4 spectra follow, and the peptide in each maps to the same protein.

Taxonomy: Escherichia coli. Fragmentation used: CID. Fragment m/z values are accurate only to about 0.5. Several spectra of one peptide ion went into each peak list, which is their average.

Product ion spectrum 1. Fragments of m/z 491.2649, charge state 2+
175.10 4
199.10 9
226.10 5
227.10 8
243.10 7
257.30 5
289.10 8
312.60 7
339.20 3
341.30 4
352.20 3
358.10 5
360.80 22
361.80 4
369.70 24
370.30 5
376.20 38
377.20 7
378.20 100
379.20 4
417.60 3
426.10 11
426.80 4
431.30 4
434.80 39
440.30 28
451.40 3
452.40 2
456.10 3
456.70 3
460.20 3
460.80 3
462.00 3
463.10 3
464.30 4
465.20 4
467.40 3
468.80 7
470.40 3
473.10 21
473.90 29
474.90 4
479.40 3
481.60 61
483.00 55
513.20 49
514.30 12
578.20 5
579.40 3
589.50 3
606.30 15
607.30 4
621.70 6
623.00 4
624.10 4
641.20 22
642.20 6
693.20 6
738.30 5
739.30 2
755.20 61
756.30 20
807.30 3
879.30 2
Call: LLNQHSNR - very strong
Assigned peaks: y6++ = 378.20 | y6 = 755.20 | precursor-NH3++ = 483.00 | y4 = 513.20 | y7++ = 434.80 | y3 = 376.20 | y5 = 641.20 | y6 isotope = 756.30 | b5 = 606.30 | y4 isotope = 514.30 | a2 = 199.10 | y2 = 289.10 | b2 = 227.10 | y3 isotope = 377.20 | b6 = 693.20 | y5 isotope = 642.20 | y6-NH3 = 738.30 | y3-H2O = 358.10 | b5 isotope = 607.30 | b3 = 341.30 | y1 = 175.10 | b7 = 807.30 | y6-NH3 isotope = 739.30

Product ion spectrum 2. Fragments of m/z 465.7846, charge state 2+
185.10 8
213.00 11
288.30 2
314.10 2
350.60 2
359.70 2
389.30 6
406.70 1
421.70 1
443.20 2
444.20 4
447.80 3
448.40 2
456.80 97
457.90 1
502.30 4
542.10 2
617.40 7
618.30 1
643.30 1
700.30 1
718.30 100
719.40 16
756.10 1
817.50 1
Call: LVTDLTLR - very strong
Assigned peaks: y6 = 718.30 | precursor-H2O++ = 456.80 | y6 isotope = 719.40 | b2 = 213.00 | a2 = 185.10 | y5 = 617.40 | y3 = 389.30 | y4 = 502.30 | b3 = 314.10 | y2 = 288.30 | b5 = 542.10 | y6++ = 359.70 | b6 = 643.30 | y5 isotope = 618.30

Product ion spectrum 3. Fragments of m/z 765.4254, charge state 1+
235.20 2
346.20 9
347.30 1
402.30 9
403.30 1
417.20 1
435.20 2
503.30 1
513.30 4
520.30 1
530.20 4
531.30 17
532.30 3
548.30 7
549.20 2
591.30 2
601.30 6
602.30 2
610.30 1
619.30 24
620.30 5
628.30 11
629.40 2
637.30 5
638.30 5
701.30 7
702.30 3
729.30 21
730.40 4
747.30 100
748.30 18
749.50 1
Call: HPEALAK - very strong
Assigned peaks: precursor-H2O = 747.30 | b6 = 619.30 | y5 = 531.30 | y6 = 628.30 | b3-H2O = 346.20 | y4 = 402.30 | b5 = 548.30 | b6-H2O = 601.30 | b6 isotope = 620.30 | y5 isotope = 532.30 | y6 isotope = 629.40 | b6-H2O isotope = 602.30 | b5 isotope = 549.20 | y4 isotope = 403.30

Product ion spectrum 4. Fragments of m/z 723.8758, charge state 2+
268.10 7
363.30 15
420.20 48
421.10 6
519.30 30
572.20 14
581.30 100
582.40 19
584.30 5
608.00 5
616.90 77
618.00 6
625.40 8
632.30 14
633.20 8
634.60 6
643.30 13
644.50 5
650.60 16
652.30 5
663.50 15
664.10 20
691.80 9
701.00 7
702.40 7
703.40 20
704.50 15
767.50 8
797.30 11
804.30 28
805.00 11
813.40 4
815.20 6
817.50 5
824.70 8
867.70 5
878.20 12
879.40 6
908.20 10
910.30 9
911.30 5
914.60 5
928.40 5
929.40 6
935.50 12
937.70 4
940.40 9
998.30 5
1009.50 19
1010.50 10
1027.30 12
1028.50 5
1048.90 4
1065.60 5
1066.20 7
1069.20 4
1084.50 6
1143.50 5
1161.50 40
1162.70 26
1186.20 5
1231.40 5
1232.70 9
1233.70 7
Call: LTAPEMTALVGGMR - very strong
Assigned peaks: y11++ = 581.30 | y12++ = 616.90 | y4 = 420.20 | y11 = 1161.50 | y5 = 519.30 | y8 = 804.30 | y11 isotope = 1162.70 | y7 = 703.40 | b10-H2O = 1009.50 | y3 = 363.30 | y6 = 632.30 | b6 = 643.30 | y9 = 935.50 | b8-H2O = 797.30 | b10-H2O isotope = 1010.50 | y12 = 1232.70 | b6-H2O = 625.40 | y6 isotope = 633.20 | y12 isotope = 1233.70 | b3-H2O = 268.10 | y4 isotope = 421.10 | b11 = 1084.50 | b9 = 928.40 | y11-H2O = 1143.50

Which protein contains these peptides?
Catalase-peroxidase (katG, P13029).

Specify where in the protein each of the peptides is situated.
LLNQHSNR (45-52), HPEALAK (208-214), LVTDLTLR (374-381), LTAPEMTALVGGMR (604-617).

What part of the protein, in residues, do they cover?
5%, that is 37 of 726 residues.